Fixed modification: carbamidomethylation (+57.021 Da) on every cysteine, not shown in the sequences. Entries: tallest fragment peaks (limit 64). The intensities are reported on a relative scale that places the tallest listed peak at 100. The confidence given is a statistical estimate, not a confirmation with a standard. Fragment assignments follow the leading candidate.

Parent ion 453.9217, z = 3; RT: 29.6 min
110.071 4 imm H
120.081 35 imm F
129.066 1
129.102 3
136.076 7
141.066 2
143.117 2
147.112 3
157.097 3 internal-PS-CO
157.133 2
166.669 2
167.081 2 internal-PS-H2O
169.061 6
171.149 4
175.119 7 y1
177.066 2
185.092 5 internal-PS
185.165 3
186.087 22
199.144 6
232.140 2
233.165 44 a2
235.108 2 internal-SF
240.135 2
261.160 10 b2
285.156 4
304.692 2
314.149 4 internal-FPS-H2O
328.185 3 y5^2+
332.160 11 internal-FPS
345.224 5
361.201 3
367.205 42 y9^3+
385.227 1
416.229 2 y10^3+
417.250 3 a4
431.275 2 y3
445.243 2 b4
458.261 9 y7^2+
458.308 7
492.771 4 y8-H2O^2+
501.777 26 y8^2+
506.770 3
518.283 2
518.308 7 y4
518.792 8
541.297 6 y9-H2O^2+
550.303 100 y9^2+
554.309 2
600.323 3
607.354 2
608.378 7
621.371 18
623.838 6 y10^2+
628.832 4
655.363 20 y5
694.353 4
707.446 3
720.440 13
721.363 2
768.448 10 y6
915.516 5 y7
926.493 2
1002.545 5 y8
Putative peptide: LFPSFIHSQKR
Certainty: very strong
Modified residues: none
Chemical formula: C64H98N18O15
Calculated monoisotopic mass: 1358.7459 Da
Mass error: -1.9 ppm
Matched intensity: 70%
Protein: Catalase (CAT, P04040)
Residues: 160-170
Protein's organism: Homo sapiens

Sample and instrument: Taxon: Homo sapiens. Recorded for this sample: clinical group: histologically normal; time: adult; material: liver; extract: SDS-PAGE gel protein fractionation; method: gel fractionation, LTQ Orbitrap Velos; fraction: 08. Spectra were acquired by HCD fragmentation.